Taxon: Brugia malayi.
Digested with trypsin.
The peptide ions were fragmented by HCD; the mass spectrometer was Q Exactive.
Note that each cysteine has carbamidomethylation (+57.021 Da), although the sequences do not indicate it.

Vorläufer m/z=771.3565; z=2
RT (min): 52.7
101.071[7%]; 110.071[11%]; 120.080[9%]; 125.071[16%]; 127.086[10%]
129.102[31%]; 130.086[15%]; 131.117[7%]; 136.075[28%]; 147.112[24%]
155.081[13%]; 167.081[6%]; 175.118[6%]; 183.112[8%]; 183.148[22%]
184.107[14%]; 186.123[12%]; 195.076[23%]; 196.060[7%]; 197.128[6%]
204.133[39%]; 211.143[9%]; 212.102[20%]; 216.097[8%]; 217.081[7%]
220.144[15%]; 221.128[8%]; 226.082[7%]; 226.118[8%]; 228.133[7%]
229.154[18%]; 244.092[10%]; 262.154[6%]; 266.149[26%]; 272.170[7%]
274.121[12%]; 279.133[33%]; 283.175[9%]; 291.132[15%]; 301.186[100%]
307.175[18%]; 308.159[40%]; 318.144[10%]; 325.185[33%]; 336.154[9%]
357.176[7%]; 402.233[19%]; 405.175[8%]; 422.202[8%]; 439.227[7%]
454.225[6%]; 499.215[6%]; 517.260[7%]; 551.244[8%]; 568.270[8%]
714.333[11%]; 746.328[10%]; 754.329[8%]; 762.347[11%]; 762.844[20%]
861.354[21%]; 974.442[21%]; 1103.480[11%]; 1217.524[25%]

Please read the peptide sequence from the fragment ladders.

The precursor is at m/z 771.3565, its charge is 2+, and its neutral mass is 1540.698 Da.

Take water plus a proton (19.018) as the start and read the y series from the C-terminus:
y1 147.112: +128.094 = K
y2 204.133: +57.021 = G
y3 301.186: +97.053 = P
y4 402.233: +101.047 = T
y5 517.260: +115.027 = D
y7 746.328: +229.068 = maybe D + N; order not shown
y8 861.354: +115.026 = D
y9 974.442: +113.088 = L/I
y10 1103.480: +129.038 = E
y11 1217.524: +114.044 = N
From the last y ion to the intact peptide (MH+): 324.18 = unidentified residues

The b series goes from the N-terminus, and its starting value is a proton (1.007):
b2 212.102: +211.095 = maybe N + P; order not shown
b3 325.185: +113.083 = L/I
b4 439.227: +114.042 = N
b5 568.270: +129.043 = E

Sequence with mass gaps: <211.095>LNELD<229.068>DTPGK. L = Leu or Ile.

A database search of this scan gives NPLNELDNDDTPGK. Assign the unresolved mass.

211.095 Da is NP, whose residues add up to 211.096.
229.068 Da is ND, whose residues add up to 229.070.
Its calculated mass is 1540.701 Da, and the precursor gives 1540.698.

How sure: 0.99
Interpreted peaks:
int PG-CO: 127.086
y1-H2O: 129.102
y1-NH3: 130.086
y1: 147.112
int PG: 155.081
int PL-CO: 183.148
a2: 184.107
y2-H2O: 186.123
b2-NH3: 195.076
y2: 204.133
int PL: 211.143
b2: 212.102
int NE-CO: 216.097
int DT: 217.081
int NE-H2O: 226.082
int LN: 228.133
int NE: 244.092
y3-H2O: 283.175
y3: 301.186
b3-H2O: 307.175
b3-NH3: 308.159
b3: 325.185
int LNE: 357.176
y4: 402.233
b4-NH3: 422.202
b4: 439.227
int PLNE: 454.225
y5: 517.260
b5-NH3: 551.244
b5: 568.270
y13^2: 714.333
y7: 746.328
precursor-H2O^2: 762.347
precursor-NH3^2: 762.844
y8: 861.354
y9: 974.442
y10: 1103.480
y11: 1217.524